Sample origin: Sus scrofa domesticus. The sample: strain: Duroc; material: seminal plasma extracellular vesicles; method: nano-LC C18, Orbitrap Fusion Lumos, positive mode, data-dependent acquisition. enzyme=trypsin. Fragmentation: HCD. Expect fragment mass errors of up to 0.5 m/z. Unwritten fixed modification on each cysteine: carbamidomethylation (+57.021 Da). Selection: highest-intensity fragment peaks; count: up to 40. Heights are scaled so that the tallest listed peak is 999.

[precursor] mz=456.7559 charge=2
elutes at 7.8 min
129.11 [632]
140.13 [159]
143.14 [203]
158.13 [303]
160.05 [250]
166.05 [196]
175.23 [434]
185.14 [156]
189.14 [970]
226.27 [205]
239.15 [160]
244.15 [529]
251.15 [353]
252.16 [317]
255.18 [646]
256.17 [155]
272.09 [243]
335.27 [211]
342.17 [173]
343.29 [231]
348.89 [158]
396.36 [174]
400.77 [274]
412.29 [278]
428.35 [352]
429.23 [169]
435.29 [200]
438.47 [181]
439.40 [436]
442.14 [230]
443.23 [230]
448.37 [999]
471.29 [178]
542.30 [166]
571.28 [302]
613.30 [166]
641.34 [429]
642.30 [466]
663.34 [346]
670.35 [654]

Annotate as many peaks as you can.
175.23,y1
272.09,y2
343.29,y3
442.14,y4
571.28,y5
342.17,b3
471.29,b4
641.34,b6
158.13,a2

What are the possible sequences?
NAREVAPR - 99%